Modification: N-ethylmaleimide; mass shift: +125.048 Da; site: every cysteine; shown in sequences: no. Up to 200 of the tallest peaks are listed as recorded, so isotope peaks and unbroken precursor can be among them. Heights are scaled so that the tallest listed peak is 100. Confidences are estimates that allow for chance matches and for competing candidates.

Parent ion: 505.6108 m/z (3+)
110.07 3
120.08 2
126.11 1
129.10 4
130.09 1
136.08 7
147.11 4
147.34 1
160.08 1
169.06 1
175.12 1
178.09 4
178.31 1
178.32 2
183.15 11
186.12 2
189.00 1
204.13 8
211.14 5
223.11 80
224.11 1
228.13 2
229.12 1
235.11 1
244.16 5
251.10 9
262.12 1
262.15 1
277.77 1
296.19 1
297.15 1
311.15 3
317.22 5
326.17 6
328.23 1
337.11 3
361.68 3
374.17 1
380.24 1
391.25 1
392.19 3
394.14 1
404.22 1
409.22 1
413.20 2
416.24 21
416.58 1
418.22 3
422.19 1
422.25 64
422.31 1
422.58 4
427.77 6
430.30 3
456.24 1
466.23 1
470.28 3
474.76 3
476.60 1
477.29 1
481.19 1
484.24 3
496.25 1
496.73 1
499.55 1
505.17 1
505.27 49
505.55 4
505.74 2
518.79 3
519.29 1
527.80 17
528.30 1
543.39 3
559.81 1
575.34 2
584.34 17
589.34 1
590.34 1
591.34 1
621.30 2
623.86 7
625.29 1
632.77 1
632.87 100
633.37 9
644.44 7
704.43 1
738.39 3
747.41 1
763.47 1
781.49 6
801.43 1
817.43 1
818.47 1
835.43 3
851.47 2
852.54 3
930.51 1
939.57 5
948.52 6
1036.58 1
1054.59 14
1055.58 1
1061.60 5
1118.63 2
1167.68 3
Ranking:
  SYPLDSAHTLLLGK [0.99]
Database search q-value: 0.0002
Specificity: one end was not made by the enzyme
Order not fixed by the main ion series: S1-Y2
Ions assigned: 110.07 immonium H | 129.10 y1-18 | 130.09 y1-17 | 136.08 immonium Y | 147.11 y1 | 183.15 int. PL-28 | 186.12 y2-18 | 204.13 y2 | 211.14 int. PL | 223.11 a2 | 224.11 a2 iso1 | 251.10 b2 | 317.22 y3 | 326.17 int. PLD | 391.25 y7^2+ | 413.20 int. PLDS | 422.25 y12^3+ | 422.58 y12^3+ iso1 | 430.30 y4 | 470.28 y9^2+ | 484.24 int. PLDSA | 518.79 y10-18^2+ | 519.29 y10-17^2+ | 527.80 y10^2+ | 528.30 y10^2+ iso1 | 543.39 y5 | 575.34 y11-18^2+ | 584.34 y11^2+ | 621.30 int. PLDSAH | 623.86 y12-18^2+ | 632.87 y12^2+ | 633.37 y12^2+ iso1 | 644.44 y6 | 781.49 y7 | 852.54 y8 | 939.57 y9 | 1036.58 y10-18 | 1054.59 y10 | 1167.68 y11

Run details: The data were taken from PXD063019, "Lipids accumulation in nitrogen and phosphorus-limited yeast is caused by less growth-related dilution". Species listed for the study: Yarrowia lipolytica and Rhodotorula toruloides. The sample: strain: IFO0880; material: cells; method: label-free data-dependent acquisition, Orbitrap Fusion Lumos. Digestion was done with trypsin. The fragments were produced by HCD.